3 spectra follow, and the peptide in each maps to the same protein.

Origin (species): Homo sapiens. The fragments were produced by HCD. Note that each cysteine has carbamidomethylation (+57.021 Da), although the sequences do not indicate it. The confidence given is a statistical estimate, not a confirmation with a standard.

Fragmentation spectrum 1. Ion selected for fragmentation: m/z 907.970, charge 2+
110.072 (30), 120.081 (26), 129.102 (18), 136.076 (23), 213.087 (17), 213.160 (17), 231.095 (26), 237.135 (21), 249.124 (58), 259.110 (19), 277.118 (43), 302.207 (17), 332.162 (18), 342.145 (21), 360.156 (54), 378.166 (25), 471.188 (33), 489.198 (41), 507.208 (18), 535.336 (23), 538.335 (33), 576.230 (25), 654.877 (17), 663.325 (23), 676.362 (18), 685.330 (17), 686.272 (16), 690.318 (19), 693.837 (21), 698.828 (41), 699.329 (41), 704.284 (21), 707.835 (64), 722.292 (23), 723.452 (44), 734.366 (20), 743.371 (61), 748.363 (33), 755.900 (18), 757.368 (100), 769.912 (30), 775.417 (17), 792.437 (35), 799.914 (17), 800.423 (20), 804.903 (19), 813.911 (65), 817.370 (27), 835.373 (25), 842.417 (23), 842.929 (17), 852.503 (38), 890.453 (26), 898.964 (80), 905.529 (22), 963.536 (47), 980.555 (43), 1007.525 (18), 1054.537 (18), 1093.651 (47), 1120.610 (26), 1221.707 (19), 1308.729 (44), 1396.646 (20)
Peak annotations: {"y3 +IGL": 302.207, "y5 +HV": 538.335, "y7 +GK": 723.452, "y8 +E": 852.503, "y9 +Q": 980.555, "y11 +QL": 1221.707, "y12 +S": 1308.729, "y14^2 +TE": 769.912, "b2 +EF": 277.118, "b3 +T": 378.166, "b4 +E": 507.208, "b12^2": 707.835, "b13^2 +V": 757.368, "b14^2 +I": 813.911, "b15^2 +G": 842.417, "y9-NH3": 963.536, "b2-H2O": 259.110, "b3-H2O": 360.156, "b4-H2O": 489.198, "b5-H2O": 576.230, "b6-H2O": 704.284, "b7-H2O": 817.370, "b12-H2O": 1396.646, "b12-H2O^2": 698.828, "b13-H2O^2": 748.363, "b14-H2O^2": 804.903, "a2": 249.124, "p-H2O^2": 898.964, "internal VI": 213.160, "internal HV": 237.135, "imm. H": 110.072, "imm. F": 120.081, "b12-H2O^2+i": 699.329}
Rank 1: EFTESQLQEGKHVIGL
Reliability: near certain

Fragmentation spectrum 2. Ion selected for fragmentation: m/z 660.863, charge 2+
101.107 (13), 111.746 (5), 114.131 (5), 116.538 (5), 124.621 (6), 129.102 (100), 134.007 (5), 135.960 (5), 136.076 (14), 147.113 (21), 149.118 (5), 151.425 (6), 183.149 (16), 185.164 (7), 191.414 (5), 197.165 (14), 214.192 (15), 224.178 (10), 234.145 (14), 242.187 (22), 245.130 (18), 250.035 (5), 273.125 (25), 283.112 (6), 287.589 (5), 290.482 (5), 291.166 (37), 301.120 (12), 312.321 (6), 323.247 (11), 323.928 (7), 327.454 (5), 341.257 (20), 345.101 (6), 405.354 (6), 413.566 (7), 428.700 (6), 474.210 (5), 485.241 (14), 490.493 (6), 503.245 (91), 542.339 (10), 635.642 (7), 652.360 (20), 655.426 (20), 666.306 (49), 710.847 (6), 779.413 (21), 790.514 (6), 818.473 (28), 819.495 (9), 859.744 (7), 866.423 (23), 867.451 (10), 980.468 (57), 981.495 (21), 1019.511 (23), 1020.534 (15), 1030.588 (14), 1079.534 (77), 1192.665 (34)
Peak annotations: {"y1 +K": 147.113, "y2 +S": 234.145, "y3 +G": 291.166, "y5 +PD": 503.245, "y6 +Y": 666.306, "y8 +SL": 866.423, "y9 +N": 980.468, "y10 +V": 1079.534, "b2 +KL": 242.187, "b3 +V": 341.257, "b7": 818.473, "y1-H2O": 129.102, "y5-H2O": 485.241, "b2-H2O": 224.178, "b3-H2O": 323.247, "a1": 101.107, "a2": 214.192, "imm. Y": 136.076}
Rank 1: KLVNSLYPDGSK
Reliability: near certain

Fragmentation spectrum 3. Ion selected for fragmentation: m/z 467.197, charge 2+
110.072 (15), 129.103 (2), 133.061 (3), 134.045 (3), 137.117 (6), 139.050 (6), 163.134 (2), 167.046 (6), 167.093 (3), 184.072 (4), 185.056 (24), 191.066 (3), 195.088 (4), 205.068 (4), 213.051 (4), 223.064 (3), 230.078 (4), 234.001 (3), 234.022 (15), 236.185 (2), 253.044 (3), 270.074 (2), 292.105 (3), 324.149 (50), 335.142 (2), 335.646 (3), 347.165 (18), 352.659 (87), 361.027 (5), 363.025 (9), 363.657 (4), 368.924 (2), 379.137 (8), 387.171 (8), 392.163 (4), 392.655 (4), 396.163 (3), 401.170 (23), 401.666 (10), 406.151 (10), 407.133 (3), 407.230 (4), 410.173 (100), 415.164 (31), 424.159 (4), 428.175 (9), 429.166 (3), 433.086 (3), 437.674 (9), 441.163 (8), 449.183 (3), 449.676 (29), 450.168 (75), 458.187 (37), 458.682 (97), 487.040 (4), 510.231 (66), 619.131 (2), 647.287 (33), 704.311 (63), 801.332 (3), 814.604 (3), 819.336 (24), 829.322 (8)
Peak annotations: {"y1 +D": 134.045, "y2 +G": 191.066, "y3 +R": 347.165, "y4 +Y": 510.231, "y5 +H": 647.287, "y5^2": 324.149, "y6 +G": 704.311, "y6^2": 352.659, "y7 +D": 819.336, "y7^2": 410.173, "b2 +ND": 230.078, "b4 +GH": 424.159, "y7-H2O": 801.332, "y7-H2O^2": 401.170, "b2-NH3": 213.051, "b3-NH3": 270.074, "b4-H2O": 406.151, "b4-NH3": 407.133, "b7-NH3^2": 392.163, "a4": 396.163, "p-H2O^2": 458.187, "p-NH3^2": 458.682, "internal GH-CO": 167.093, "internal GH": 195.088, "imm. H": 110.072}
Rank 1: NDGHYRGD
Reliability: near certain

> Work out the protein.
Transgelin (TAGLN, Q01995).

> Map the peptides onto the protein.
KLVNSLYPDGSK (64-75), NDGHYRGD (141-148), EFTESQLQEGKHVIGL (162-177).

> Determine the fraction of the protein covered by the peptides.
Coverage: 36 of 201 residues, 18%.